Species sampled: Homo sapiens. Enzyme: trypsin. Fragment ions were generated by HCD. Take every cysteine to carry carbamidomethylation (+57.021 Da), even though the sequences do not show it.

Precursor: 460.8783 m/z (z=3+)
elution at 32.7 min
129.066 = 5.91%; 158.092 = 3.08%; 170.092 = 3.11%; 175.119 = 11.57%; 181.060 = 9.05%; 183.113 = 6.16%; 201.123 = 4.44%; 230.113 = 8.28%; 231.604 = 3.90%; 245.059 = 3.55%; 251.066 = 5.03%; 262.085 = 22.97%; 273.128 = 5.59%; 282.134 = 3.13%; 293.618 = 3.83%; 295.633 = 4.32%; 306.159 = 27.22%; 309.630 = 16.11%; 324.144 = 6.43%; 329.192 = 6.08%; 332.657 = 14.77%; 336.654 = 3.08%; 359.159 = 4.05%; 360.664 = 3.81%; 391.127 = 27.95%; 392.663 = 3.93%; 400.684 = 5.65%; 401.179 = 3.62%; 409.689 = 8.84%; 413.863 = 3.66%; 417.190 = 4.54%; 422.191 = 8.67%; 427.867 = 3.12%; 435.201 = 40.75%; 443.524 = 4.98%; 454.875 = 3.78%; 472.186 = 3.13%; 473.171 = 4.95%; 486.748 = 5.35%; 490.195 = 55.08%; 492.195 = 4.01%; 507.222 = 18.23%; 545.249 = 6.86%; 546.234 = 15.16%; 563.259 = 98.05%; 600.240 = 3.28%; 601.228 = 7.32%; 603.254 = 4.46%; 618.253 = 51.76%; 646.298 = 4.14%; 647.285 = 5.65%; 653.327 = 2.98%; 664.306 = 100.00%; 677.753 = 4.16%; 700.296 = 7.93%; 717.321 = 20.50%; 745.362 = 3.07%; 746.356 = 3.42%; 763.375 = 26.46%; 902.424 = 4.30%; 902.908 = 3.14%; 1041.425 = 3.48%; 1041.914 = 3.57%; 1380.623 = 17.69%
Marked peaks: 158.092 [y1-NH3]; 175.119 [y1]; 183.113 [VT-H2O internal]; 201.123 [VT internal]; 230.113 [TQ internal]; 245.059 [b2-NH3]; 262.085 [b2]; 273.128 [y4-H2O++]; 282.134 [y4++]; 306.159 [y2]; 324.144 [y5-NH3++]; 332.657 [y5++]; 391.127 [b3]; 417.190 [y3-H2O]; 435.201 [y3]; 454.875 [precursor-H2O+++]; 472.186 [b4-H2O]; 473.171 [b4-NH3]; 486.748 [y8-H2O++]; 490.195 [b4]; 545.249 [y4-H2O]; 546.234 [y4-NH3]; 563.259 [y4]; 600.240 [b5-H2O]; 601.228 [b5-NH3]; 618.253 [b5]; 646.298 [y5-H2O]; 647.285 [y5-NH3]; 653.327 [b6-CH4SO]; 664.306 [y5]; 700.296 [b6-NH3]; 717.321 [b6]; 745.362 [y6-H2O]; 746.356 [y6-NH3]; 763.375 [y6]; 1380.623 [precursor]
First choice: NM(+15.99)EVQVTQEMR
Estimated probability: 0.99
Mods: oxidation on M2 | Formula: C54H93N17O21S2 | Monoisotopic mass: 1379.6173 Da | Precursor mass error: -3.1 ppm | Explained intensity: 80% | Order not shown by the fragments: N1-M2